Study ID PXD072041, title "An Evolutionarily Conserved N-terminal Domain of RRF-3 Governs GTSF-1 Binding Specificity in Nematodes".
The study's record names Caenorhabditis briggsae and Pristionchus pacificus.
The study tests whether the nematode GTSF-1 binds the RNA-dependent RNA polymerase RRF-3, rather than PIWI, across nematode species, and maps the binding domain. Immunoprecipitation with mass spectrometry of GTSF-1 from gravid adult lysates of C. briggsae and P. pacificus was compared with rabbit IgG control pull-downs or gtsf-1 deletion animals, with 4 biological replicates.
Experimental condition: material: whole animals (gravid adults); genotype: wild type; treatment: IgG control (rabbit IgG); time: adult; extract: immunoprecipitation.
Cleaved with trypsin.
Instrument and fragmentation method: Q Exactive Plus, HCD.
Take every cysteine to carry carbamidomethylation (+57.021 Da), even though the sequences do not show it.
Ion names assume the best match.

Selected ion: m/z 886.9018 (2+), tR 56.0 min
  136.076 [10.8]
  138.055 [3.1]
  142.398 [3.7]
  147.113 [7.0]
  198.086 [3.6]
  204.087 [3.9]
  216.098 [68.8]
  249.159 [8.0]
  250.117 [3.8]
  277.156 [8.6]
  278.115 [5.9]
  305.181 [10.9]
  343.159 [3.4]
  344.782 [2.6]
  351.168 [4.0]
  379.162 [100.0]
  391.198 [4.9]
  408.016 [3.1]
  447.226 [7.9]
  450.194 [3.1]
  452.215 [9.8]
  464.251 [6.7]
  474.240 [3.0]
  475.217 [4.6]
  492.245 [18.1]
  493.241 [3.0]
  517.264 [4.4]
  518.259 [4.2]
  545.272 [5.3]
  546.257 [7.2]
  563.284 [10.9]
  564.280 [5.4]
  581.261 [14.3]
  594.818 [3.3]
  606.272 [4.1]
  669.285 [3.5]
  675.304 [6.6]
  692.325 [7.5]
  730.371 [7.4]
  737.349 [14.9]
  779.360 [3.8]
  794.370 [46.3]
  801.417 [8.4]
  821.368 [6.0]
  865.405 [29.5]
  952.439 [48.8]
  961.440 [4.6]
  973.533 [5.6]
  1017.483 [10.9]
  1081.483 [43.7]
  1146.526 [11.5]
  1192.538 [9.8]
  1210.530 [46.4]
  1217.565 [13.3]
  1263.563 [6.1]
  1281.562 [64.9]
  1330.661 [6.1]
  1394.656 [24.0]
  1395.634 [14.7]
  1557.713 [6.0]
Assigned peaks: [(379.162, "b3"), (216.098, "b2"), (1281.562, "y13"), (952.439, "y10"), (1210.530, "y12"), (794.370, "y8"), (1081.483, "y11"), (865.405, "y9"), (1394.656, "y14"), (492.245, "b4"), (737.349, "y7"), (581.261, "y5"), (1217.565, "y13-CH4SO"), (1146.526, "y12-CH4SO"), (563.284, "b5"), (1017.483, "y11-CH4SO"), (305.181, "y3"), (136.076, "imm(Y)"), (1192.538, "b12"), (452.215, "y4"), (277.156, "int. YL"), (249.159, "int. YL-CO"), (692.325, "b6"), (730.371, "y8-CH4SO"), (546.257, "b5-NH3"), (147.113, "y1"), (464.251, "a4"), (675.304, "b6-NH3"), (1263.563, "y13-H2O"), (1557.713, "y15"), (821.368, "b7"), (278.115, "int. NY"), (545.272, "b5-H2O"), (391.198, "int. NYL"), (475.217, "b4-NH3"), (517.264, "y5-CH4SO"), (351.168, "a3"), (779.360, "y15^2"), (250.117, "int. NY-CO"), (198.086, "b2-H2O"), (343.159, "int. GGVE"), (474.240, "b4-H2O")]
Proposed peptides:
1) TNYLAEESAGGVEM[+15.9949]SAK (99%)
PTMs: oxidation on M14
Chemical formula: C73H117N19O30S
Mass error: -2.5 ppm
Organism: Pristionchus pacificus
Measured neutral mass: 1771.789 Da